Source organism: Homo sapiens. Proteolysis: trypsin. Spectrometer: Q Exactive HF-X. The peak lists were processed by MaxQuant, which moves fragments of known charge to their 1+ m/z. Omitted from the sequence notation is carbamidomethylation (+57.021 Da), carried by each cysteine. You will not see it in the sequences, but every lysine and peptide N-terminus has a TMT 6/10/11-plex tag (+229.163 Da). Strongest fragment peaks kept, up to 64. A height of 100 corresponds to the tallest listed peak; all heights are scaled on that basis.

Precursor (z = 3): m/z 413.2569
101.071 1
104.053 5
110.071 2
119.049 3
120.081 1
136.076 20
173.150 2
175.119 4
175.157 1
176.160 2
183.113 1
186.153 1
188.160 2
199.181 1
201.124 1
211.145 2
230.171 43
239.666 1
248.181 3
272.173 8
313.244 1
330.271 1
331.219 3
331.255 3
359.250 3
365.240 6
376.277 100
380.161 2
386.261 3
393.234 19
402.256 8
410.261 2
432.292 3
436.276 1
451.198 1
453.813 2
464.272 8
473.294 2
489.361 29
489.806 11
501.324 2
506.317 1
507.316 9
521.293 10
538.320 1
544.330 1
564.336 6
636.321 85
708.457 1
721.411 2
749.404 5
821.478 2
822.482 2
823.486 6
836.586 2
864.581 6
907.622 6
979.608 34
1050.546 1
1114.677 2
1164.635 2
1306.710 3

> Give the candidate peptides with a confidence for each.
- YAGDIIK, probability 98%

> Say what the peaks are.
{"y1": 376.277, "y2": 489.361, "b1": 393.234, "b2": 464.272, "b3": 521.293, "b4": 636.321, "b5": 749.404, "y1-NH3": 359.250, "a1": 365.240, "a2": 436.276, "a5": 721.411, "Y immonium": 136.076, "cleaved tag": 230.171}